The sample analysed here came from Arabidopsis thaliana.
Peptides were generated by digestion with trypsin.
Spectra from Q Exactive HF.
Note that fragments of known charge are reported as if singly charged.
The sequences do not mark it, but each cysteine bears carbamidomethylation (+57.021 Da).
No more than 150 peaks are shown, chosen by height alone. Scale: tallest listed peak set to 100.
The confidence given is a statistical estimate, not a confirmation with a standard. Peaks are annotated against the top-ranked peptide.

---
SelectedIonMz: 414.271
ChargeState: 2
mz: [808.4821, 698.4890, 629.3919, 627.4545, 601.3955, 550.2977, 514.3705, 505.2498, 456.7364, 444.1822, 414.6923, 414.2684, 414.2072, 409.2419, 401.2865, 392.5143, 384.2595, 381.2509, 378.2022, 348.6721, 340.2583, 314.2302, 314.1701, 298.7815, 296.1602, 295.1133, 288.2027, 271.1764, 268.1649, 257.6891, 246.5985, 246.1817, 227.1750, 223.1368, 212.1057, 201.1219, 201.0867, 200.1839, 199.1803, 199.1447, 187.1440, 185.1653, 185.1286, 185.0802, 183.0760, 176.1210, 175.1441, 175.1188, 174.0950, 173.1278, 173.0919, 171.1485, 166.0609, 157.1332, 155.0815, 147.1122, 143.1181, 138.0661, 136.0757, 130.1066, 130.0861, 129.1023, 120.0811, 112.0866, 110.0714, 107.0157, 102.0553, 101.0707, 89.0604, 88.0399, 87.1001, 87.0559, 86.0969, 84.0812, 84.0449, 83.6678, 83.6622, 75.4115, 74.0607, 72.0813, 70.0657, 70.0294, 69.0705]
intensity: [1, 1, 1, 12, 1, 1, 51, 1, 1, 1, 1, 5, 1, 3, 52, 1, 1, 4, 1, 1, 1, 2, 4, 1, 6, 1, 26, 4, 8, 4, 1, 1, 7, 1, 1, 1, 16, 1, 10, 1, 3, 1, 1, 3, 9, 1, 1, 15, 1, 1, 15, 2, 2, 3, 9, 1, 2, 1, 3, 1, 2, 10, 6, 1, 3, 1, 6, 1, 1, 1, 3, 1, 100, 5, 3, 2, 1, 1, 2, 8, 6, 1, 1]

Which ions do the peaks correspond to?
m/z 175.12: y1
m/z 288.20: y2
m/z 401.29: y3
m/z 514.37: y4
m/z 257.69: y4++
m/z 627.45: y5
m/z 314.23: y5++
m/z 698.49: y6
m/z 201.09: b2
m/z 314.17: b3
m/z 271.18: y2-NH3
m/z 384.26: y3-NH3
m/z 183.08: b2-H2O
m/z 296.16: b3-H2O
m/z 409.24: b4-H2O
m/z 102.06: a1
m/z 173.09: a2
m/z 414.27: precursor++
m/z 157.13: internal-AI-CO
m/z 185.13: internal-AI
m/z 199.18: internal-IL-CO
m/z 227.18: internal-IL
m/z 340.26: internal-ILL
m/z 84.04: imm(E-H2O)
m/z 86.10: imm(L/I)
m/z 112.09: imm(R-NH3)
m/z 87.10: imm(L/I) 13C
m/z 174.10: a2 13C
m/z 176.12: y1 13C
m/z 200.18: internal-IL-CO 13C

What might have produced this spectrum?
EAILLLR
Confidence: 99%
Lower-ranked matches: none

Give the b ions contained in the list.
b2 and b3.